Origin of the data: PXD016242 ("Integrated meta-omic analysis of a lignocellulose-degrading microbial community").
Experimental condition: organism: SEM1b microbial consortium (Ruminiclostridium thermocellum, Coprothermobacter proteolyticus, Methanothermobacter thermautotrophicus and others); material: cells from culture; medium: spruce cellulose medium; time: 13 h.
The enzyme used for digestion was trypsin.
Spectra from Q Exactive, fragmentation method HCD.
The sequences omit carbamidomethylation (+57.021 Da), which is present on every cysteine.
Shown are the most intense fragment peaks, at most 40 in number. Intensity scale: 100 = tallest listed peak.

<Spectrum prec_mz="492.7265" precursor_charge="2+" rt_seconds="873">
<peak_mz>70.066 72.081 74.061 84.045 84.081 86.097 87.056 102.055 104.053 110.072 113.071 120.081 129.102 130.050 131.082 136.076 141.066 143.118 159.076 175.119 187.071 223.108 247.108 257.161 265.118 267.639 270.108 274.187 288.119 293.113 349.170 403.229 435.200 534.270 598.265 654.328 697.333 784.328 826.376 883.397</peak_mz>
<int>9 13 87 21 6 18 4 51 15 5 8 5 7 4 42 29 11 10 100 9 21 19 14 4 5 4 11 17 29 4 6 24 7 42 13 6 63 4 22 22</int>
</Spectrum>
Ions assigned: {"y2+": 274.187, "y3+": 403.229, "y4+": 534.270, "y4++": 267.639, "y5+": 697.333, "y5++": 349.170, "y6+": 826.376, "y7+": 883.397, "b2+": 159.076, "b3+": 288.119, "y2-NH3+": 257.161, "b2-H2O+": 141.066, "b3-H2O+": 270.108, "a1+": 74.061, "a2+": 131.082, "internal GE": 187.071, "internal EY-CO": 265.118, "internal EY": 293.113, "Imm-V": 72.081, "Imm-E-H2O": 84.045, "Imm-E": 102.055, "Imm-M": 104.053, "Imm-Y": 136.076}
Leading candidate: TGEYMERV [99%]
Modified residues: none; Elemental formula: C41H65N11O15S; Calculated mass: 983.4382 Da; Precursor error: +0.2 ppm; Bonds covered: 6 of 7; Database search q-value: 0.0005; Protein's organism: Acetivibrio thermocellus; Measured neutral mass: 983.438 Da